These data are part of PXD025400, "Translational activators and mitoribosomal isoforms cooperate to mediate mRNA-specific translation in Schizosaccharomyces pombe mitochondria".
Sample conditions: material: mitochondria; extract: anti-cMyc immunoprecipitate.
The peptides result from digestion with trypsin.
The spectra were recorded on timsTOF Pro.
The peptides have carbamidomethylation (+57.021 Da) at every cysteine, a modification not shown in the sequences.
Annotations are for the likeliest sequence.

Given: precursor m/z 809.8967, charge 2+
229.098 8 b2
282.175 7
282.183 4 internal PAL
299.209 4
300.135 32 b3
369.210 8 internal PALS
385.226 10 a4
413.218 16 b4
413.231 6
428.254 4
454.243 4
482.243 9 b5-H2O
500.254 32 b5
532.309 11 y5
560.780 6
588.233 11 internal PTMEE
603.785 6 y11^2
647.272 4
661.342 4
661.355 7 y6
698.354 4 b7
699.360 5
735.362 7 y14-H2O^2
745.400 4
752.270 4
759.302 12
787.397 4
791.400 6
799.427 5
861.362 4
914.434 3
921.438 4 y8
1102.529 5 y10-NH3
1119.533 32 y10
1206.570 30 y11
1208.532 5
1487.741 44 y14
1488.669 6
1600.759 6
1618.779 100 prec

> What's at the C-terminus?
K, lysine.

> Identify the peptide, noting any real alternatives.
MPALSPTMEEGNITK
ID confidence: 99%